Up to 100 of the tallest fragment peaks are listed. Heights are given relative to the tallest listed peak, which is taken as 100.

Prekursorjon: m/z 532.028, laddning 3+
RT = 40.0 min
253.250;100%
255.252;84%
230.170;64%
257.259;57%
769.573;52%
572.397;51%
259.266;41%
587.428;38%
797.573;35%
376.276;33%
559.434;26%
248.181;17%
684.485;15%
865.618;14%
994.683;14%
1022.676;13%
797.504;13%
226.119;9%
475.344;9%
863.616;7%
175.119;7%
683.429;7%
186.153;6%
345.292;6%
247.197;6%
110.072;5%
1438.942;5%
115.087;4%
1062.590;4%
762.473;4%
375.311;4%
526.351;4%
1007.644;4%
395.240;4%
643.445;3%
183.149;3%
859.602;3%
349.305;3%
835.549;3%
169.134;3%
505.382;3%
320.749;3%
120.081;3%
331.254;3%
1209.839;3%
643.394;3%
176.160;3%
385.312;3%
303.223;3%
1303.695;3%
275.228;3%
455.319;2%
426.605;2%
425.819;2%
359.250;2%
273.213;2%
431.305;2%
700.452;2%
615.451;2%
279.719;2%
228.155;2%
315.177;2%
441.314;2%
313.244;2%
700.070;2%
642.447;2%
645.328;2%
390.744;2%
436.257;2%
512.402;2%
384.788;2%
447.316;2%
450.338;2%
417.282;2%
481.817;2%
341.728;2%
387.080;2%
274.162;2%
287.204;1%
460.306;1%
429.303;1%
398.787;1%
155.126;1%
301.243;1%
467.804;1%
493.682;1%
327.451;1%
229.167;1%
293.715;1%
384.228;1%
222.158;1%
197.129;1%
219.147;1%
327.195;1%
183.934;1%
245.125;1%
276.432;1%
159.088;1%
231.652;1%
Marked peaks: y1 +K[TMT6plex] = 376.276; y2 +V = 475.344; y3 +P = 572.397; y4 +Q = 700.452; y5 +P = 797.504; y7 +PL = 1007.644; b1 +[TMT6plex]-K[TMT6plex] = 587.428; b2 +P = 684.485; b5 +LPQ = 1022.676; y1-17 = 359.250; y4-17 = 683.429; y5-17^2 = 390.744; a1 = 559.434; a3 = 769.573; a5 = 994.683; precursor-17^3 = 526.351; int PLPQ = 436.257; intact tag = 230.170
Best candidate: [TMT6plex]-K[TMT6plex]PLPQPVK[TMT6plex]
Reliability: 0.99
Formula: C67[13C]12H135N14[15N]3O16 | Monoisotopic mass: 1593.0586 Da | Intensity explained: 39% | Bonds covered: 7 of 7 | Protein: Activator of Hsp90 ATPase AHSA1-like N-terminal domain-containing protein (KIW84_032320, A0A9D4XU02) | Position in protein: 177-184 | Species: Pisum sativum | Order not fixed by the main ion series: none

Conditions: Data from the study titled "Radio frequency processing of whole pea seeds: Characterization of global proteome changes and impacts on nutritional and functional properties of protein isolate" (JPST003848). Species of origin: Lathyrus oleraceus subsp. oleraceus. Sample details: material: seed protein isolate. Proteolysis was carried out with trypsin. The data come from Q Exactive.